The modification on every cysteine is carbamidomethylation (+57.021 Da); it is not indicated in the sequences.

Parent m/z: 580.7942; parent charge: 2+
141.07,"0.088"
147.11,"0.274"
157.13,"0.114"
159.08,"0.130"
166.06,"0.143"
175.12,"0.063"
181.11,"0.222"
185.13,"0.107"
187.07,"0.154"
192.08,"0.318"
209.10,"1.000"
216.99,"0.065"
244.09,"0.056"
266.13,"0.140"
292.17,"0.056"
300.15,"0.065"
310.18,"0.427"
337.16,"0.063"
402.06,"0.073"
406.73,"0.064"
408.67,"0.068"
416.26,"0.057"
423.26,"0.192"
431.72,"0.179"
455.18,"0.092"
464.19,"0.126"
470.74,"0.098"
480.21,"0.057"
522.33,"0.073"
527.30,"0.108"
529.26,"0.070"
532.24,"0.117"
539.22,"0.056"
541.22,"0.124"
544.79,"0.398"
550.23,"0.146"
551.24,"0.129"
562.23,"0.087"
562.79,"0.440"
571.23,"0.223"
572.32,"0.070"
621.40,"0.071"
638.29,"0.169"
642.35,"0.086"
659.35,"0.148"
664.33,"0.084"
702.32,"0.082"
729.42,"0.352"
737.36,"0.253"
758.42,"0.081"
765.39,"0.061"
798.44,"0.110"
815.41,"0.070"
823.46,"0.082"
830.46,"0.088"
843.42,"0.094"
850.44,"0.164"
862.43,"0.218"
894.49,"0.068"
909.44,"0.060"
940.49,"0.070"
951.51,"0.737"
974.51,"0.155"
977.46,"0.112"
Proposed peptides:
* GEGSTPSLAVDK: probable
Mods: none
Calculated monoisotopic mass: 1159.5721 Da
Precursor mass error: +1.5 ppm
Cleavages seen: 5 of 11
From protein: ITPR interacting domain containing 2 (ITPRID2, A0A3Q1LNI4)
Protein positions: 312-323
Observed mass: 1159.574 Da
Residues whose order the peaks leave open: G1-E2, P6-D11
Ion assignments: y(1) = 147.11; a(2) = 159.08; b(2) = 187.07; b(3) = 244.09; y(8)-H2O 2+ = 406.73; y(7) = 729.42; y(8) = 830.46; y(10) = 974.51
Probable second peptide in the scan: AHGASDVVLYK (2+), giving b(2) = 209.10; b(3) = 266.13; y(2) = 310.18; b(4) = 337.16; y(3) = 423.26; y(4) = 522.33; b(6) = 539.22; y(5) = 621.40; b(7) = 638.29; b(8) = 737.36; y(7) = 823.46; b(9) = 850.44; y(8) = 894.49; y(9) = 951.51

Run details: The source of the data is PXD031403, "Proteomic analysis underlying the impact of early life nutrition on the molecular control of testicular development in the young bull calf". Sample origin: Bos taurus. Experimental condition: material: testes parenchyma. The protease here was trypsin. Fragment spectra were generated by HCD and measured on Q Exactive.